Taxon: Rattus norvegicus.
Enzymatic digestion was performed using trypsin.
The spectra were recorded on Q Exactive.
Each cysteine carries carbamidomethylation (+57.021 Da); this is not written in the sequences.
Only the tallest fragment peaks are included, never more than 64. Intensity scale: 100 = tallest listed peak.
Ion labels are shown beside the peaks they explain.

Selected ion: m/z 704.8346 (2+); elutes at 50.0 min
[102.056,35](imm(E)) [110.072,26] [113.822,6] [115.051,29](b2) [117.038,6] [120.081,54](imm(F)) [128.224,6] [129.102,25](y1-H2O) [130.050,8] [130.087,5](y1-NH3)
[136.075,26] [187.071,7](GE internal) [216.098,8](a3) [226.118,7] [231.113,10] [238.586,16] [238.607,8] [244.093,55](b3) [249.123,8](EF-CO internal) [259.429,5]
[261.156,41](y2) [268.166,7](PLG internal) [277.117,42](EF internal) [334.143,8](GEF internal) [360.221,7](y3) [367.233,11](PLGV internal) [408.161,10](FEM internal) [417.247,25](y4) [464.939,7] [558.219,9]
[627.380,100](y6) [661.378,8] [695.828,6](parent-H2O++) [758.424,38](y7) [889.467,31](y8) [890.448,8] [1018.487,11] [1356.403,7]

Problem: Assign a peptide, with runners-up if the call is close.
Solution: GGEFEMMPLGVNK
Estimated probability: 0.99

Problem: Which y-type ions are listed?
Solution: y2, y3, y4, y6, y7 and y8.